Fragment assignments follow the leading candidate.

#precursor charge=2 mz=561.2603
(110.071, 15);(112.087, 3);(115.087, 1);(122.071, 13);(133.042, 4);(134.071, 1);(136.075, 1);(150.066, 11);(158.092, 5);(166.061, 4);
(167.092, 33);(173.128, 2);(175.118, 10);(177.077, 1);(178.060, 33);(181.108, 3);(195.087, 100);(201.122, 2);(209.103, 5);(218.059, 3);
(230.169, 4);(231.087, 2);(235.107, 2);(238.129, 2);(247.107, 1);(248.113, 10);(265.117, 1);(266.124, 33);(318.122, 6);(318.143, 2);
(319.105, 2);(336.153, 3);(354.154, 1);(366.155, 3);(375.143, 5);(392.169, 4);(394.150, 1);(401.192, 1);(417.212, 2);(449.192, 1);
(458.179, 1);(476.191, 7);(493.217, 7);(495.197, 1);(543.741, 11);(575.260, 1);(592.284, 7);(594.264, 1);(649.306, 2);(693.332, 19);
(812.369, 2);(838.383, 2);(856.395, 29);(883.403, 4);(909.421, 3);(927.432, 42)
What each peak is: Imm-H at 110.071 | Imm-R-NH3 at 112.087 | Imm-C(cam) at 133.042 | Imm-Y at 136.075 | y1-NH3 at 158.092 | a2 at 167.092 | int(TV-CO) at 173.128 | y1 at 175.118 | b2-H2O at 177.077 | int(HA-CO) at 181.108 | b2 at 195.087 | int(TV) at 201.122 | int(HA) at 209.103 | int(GC(cam)) at 218.059 | int(AY) at 235.107 | a3 at 238.129 | int(YT-H2O) at 247.107 | b3-H2O at 248.113 | int(YT) at 265.117 | b3 at 266.124 | y2-NH3 at 318.122 | int(AYT-H2O) at 318.143 | int(TGC(cam)) at 319.105 | int(AYT) at 336.153 | y3-NH3 at 375.143 | y3 at 392.169 | y4-NH3 at 476.191 | y4 at 493.217 | y5-NH3 at 575.260 | y5 at 592.284 | y6 at 693.332 | y7-H2O at 838.383 | y7 at 856.395 | y8-H2O at 909.421 | y8 at 927.432
Putative IDs:
  GHAYTVTGC(cam)R (prob. 99%)
Formula: C46H72N16O15S | Calculated monoisotopic mass: 1120.5084 Da | Error: -2.1 ppm | Intensity explained: 79% | Bonds covered: 7 of 9 | Organism: Nematostella vectensis

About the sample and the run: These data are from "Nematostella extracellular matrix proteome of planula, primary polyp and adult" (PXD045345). The sample analysed here came from Nematostella vectensis. The peptides result from digestion with trypsin. Spectra were acquired on Q Exactive.